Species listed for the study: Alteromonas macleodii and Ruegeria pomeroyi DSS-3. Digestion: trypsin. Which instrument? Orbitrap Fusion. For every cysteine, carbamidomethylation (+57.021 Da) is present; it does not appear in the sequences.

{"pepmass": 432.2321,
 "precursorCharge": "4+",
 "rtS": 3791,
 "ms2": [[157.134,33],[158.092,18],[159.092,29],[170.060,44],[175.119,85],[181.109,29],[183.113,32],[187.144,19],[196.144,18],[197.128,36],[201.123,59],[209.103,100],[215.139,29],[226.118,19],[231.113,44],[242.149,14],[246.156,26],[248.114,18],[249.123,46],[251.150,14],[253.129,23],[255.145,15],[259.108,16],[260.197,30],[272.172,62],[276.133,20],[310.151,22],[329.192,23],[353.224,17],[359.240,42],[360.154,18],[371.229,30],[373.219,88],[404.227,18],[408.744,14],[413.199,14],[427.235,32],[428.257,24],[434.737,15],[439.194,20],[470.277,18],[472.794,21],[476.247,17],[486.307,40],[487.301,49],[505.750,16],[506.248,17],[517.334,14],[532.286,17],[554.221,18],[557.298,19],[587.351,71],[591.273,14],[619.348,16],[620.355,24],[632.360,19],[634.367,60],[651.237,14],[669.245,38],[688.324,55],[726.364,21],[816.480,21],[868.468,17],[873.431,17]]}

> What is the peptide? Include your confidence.
HATEDDLKAIDKEIK (confidence 0.99)

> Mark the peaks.
209.103 is b2, 669.245 is b6, 371.229 is y3-H2O, 260.197 is y2, 181.109 is a2, 310.151 is b3, 816.480 is y7, 472.794 is y8++, 439.194 is b4, 632.360 is y5, 554.221 is b5, 353.224 is y9+++, 517.334 is y4, 651.237 is b6-H2O, 408.744 is y7++
Probable second peptide in the scan: WAVLHPDEATR (3+, m/z 432.22): 175.119 is y1, 470.277 is b4, 476.247 is y4, 591.273 is y5, 688.324 is y6